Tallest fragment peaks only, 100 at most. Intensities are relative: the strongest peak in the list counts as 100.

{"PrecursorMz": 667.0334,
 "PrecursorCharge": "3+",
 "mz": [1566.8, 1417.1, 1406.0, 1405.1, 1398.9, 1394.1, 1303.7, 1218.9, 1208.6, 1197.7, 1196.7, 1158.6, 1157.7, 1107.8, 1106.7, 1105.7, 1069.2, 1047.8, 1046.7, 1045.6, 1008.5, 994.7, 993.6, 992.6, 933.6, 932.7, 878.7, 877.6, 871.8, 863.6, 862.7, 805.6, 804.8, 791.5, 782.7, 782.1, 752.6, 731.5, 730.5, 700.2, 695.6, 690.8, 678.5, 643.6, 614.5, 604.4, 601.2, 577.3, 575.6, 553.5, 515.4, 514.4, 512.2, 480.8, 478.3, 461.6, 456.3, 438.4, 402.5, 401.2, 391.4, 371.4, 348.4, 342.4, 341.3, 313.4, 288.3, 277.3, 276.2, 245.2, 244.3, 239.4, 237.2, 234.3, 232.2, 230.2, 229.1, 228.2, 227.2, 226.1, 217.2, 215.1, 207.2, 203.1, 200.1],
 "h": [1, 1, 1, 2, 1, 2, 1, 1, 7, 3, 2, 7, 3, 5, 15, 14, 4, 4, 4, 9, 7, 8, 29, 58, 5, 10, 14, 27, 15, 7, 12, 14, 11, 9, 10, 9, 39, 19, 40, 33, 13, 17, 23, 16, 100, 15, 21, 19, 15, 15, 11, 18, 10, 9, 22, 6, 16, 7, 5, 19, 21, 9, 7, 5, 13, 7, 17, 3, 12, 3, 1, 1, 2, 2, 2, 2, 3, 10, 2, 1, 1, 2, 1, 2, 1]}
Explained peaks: [(276.2, "y2"), (391.4, "y3"), (478.3, "y4"), (577.3, "y5"), (601.2, "b6"), (678.5, "y6"), (700.2, "y13^2+"), (752.6, "b15-H2O^2+"), (791.5, "y7"), (862.7, "b17^2+ or y16-H2O^2+"), (871.8, "y16^2+"), (1208.6, "b12"), (1398.9, "y13")]
Matches:
1. ADAPFVPLNIAVLTVSDTR - confident, 99%
PTMs: none; Elemental formula: C90H147N23O28; Calculated mass: 1998.0786 Da; Precursor error: -0.1 ppm; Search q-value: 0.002; Observed mass: 1998.078 Da; Order not fixed by the main ion series: A1-A3, P4-V6, P7-V12, T18-R19

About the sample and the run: Digestion protease: trypsin. Acquired on LTQ Orbitrap Velos. Fragment masses are of low resolution, good to about 0.5 m/z.